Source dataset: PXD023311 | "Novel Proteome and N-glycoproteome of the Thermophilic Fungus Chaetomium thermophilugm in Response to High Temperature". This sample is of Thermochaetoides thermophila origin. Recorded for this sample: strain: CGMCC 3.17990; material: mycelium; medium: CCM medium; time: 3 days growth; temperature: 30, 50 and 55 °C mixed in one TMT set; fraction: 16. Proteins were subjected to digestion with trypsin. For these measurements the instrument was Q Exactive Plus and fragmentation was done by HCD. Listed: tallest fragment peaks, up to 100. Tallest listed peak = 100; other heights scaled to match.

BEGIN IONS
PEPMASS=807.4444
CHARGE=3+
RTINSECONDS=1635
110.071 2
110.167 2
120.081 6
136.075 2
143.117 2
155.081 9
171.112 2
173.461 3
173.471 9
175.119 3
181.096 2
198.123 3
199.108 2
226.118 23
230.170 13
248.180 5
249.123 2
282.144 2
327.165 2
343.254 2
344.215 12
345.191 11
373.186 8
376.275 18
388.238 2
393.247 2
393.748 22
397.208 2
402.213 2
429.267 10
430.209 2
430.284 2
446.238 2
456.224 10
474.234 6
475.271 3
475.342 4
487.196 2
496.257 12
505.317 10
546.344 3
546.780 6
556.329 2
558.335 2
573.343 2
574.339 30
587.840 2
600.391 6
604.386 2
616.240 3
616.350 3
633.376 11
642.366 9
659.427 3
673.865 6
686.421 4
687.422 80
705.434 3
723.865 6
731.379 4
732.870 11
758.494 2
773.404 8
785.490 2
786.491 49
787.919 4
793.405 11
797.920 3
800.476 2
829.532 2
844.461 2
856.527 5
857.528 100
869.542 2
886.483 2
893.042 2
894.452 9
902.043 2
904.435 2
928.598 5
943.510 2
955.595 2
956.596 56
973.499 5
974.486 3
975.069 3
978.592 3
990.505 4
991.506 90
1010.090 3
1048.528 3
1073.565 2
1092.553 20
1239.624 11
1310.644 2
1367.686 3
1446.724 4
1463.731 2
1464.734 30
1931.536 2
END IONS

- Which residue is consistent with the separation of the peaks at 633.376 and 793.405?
  A difference of 160.029 is observed; it matches cysteine (C) with carbamidomethylation, residue mass 160.031.

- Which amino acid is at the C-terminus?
  That is lysine (K).

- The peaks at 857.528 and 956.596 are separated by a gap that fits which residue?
  Peak-to-peak difference 99.068; matches valine (V), residue mass 99.068.

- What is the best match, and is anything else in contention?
  [TMT6plex]-GTSVLVAVPGAFTPTC[Carbamidomethyl]QEK[TMT6plex] [very strong, 99%]

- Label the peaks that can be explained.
  120.08 is immonium F | 143.12 is int(VA-28) | 155.08 is int(PG) | 171.11 is int(VA) | 181.10 is int(TP-18) | 199.11 is int(TP) | 226.12 is int(PGA) | 230.17 is whole tag | 249.12 is int(FT) | 373.19 is int(PGAF) | 376.28 is y1 | 388.24 is b2 | 397.21 is y4^2 | 474.23 is int(PGAFT) | 475.27 is b3 | 487.20 is int(PTC[Carbamidomethyl]Q) | 496.26 is y6^2 | 505.32 is y2 | 546.34 is a4 | 546.78 is y7^2 | 556.33 is b4-18 | 574.34 is b4 | 616.24 is int(PTC[Carbamidomethyl]QE) | 616.35 is y3-17 | 633.38 is y3 | 659.43 is a5 | 687.42 is b5 | 723.87 is y11-18^2 | 732.87 is y11^2 | 758.49 is a6 | 773.40 is y12-18^2 | 786.49 is b6 | 793.41 is y4 | 829.53 is a7 | 857.53 is b7 | 894.45 is y5 | 928.60 is a8 | 956.60 is b8 | 973.50 is y6-18 | 974.49 is y6-17 | 991.51 is y6 | 1092.55 is y7 | 1239.62 is y8 | 1367.69 is y10 | 1446.72 is y11-18 | 1464.73 is y11

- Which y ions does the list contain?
  y1, y2, y3, y4, y5, y6, y7, y8, y10 and y11.

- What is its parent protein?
  Peroxiredoxin AHP1 (AHP1, G0S1P8, Chaetomium thermophilum), residues 45 to 63.

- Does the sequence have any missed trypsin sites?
  None were missed.

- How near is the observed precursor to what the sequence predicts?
  Referenced to the computed m/z of 807.4468, the error is -3.0 ppm.